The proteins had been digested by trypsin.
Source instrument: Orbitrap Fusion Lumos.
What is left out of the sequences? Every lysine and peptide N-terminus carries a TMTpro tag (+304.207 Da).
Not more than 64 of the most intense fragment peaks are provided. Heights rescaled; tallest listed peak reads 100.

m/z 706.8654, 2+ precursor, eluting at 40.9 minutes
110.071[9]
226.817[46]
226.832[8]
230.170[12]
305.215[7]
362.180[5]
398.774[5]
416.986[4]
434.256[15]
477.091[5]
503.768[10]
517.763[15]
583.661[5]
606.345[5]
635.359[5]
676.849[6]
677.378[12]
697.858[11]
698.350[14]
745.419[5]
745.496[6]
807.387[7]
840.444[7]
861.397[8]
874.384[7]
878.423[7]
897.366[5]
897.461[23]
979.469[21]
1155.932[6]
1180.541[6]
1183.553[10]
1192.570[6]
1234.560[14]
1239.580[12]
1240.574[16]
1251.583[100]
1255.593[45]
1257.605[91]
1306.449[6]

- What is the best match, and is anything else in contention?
  ETAAYGHFGR [confident]

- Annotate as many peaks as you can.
  110.071 = imm. H, 305.215 = tag ion, 362.180 = y3-NH3, 434.256 = b1, 517.763 = b7^2+, 606.345 = b3, 677.378 = b4, 697.858 = parent-H2O^2+, 698.350 = parent-NH3^2+, 807.387 = y7, 840.444 = b5, 861.397 = y8-NH3, 878.423 = y8, 897.461 = b6, 979.469 = y9

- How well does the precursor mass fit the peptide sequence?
  By calculation the m/z is 706.8657, which means an error of -0.5 ppm.

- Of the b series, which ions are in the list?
  b1, b3, b4, b5, b6 and b7.